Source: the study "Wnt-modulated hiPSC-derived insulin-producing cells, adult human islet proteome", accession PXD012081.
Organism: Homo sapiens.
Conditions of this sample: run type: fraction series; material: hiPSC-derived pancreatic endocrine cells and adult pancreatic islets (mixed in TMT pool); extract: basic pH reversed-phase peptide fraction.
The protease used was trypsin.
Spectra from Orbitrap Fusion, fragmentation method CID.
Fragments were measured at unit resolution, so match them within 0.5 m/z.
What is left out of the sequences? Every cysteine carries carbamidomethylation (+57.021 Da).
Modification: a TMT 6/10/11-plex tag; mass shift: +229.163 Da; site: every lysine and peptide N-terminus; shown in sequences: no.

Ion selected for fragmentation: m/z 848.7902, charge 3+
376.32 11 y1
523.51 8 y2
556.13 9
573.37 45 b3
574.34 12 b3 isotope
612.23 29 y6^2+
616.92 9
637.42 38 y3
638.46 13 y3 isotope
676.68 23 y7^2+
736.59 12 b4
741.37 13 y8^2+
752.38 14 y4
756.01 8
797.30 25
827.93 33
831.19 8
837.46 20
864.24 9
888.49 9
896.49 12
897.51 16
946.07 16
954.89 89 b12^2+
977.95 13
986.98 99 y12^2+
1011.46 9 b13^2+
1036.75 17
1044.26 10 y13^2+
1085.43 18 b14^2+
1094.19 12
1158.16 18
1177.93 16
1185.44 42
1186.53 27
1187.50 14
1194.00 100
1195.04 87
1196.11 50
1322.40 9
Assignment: NNDYQSIEELKDNFK
Reliability: 99%
Runners-up: none
Mods: only the fixed ones; Formula: C104[13C]12H181N24[15N]3O36; Error: +0.5 ppm; Bonds covered: 10 of 14; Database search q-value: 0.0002; Source protein: Bromodomain-containing protein 7 (BRD7, Q9NPI1); Organism: Homo sapiens; Precursor neutral mass: 2543.349 Da; Order not fixed by the main ion series: N1-N2, Q5-I7, L10-K11